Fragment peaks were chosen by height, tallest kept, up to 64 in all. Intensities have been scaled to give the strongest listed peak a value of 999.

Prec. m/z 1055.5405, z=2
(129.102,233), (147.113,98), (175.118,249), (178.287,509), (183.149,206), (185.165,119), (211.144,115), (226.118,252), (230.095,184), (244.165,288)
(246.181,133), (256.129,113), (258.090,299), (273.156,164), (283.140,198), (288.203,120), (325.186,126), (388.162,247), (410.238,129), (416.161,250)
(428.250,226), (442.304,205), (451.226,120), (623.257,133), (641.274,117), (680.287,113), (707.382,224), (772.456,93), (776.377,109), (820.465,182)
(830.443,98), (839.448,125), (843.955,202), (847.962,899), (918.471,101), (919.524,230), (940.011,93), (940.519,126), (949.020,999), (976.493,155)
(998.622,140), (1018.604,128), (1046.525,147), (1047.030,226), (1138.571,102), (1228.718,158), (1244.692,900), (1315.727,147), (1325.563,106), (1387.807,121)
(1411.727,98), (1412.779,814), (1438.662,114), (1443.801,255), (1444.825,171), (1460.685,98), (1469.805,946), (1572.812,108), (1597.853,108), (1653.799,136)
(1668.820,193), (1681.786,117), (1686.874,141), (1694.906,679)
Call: TGPC(cam)PQGPAPEVVIYQQLR [99%]
PTMs: carbamidomethylation on C4
Elemental formula: C93H148N26O28S
Explained intensity: 56%
Bond coverage: 14 of 18
Organism: Mus musculus
Precursor neutral mass: 2109.066 Da
Fragment assignments: [(175.12, "y1"), (226.12, "PQ internal"), (230.10, "PC(cam)-CO internal"), (256.13, "b3"), (258.09, "PC(cam) internal"), (283.14, "PQG internal"), (288.20, "y2"), (388.16, "a4"), (416.16, "b4"), (451.23, "PQGPA internal"), (623.26, "b6-H2O"), (641.27, "b6"), (680.29, "b7-H2O"), (707.38, "y5"), (820.47, "y6"), (839.45, "y15-NH3^2+"), (847.96, "y15^2+"), (919.52, "y7"), (976.49, "y17^2+"), (1018.60, "y8"), (1046.53, "p-H2O^2+"), (1047.03, "p-NH3^2+"), (1244.69, "y10"), (1315.73, "y11"), (1412.78, "y12"), (1469.81, "y13"), (1597.85, "y14"), (1694.91, "y15")]

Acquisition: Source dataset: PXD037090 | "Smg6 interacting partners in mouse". The sample under study is from Mus musculus. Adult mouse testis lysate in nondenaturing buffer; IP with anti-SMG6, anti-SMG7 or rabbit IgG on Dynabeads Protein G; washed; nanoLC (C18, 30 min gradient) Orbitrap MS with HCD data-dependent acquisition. Experimental condition: material: chromatoid body from testis; genotype: control (Smg6 floxed, Ngn3-Cre negative); extract: DDX4 immunoprecipitation (chromatoid body isolation). The sample was digested using trypsin. Instrument = LTQ Orbitrap Elite; fragmentation = HCD.